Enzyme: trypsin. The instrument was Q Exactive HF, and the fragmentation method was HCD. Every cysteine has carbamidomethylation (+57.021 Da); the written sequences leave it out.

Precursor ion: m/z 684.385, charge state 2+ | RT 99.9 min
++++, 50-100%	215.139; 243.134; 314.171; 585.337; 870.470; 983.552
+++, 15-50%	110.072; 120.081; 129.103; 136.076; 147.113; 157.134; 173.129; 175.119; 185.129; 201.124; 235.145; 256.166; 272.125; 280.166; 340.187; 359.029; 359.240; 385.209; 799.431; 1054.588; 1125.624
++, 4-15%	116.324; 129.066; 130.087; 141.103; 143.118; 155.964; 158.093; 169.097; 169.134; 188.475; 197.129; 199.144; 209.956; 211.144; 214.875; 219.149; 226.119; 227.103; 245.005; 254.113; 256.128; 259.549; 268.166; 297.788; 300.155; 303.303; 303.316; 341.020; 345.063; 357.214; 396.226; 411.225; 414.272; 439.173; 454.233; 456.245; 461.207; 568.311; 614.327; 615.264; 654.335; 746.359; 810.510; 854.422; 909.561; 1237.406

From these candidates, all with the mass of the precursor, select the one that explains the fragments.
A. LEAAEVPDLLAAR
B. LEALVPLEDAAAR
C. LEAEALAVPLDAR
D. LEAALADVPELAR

LEAALADVPELAR (D). Count of matched b and y ions: 7 for A, 5 for B, 5 for C and 11 for D.

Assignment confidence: 99%
Fragment ions: int. AL-28 at 157.13; y(1)-17 at 158.09; int. VP-28 at 169.13; y(1) at 175.12; int. AL at 185.13; int. VP at 197.13; a(2) at 215.14; int. PE at 227.10; b(2) at 243.13; int. EAA-18 at 254.11; int. AAL at 256.17; int. EAA at 272.13; int. LAD at 300.16; b(3) at 314.17; int. PEL at 340.19; a(4) at 357.21; y(3) at 359.24; b(4) at 385.21; int. PELA at 411.23; y(5)-17 at 568.31; y(5) at 585.34; y(7) at 799.43; y(8) at 870.47; y(9) at 983.55; y(10) at 1054.59; y(11) at 1125.62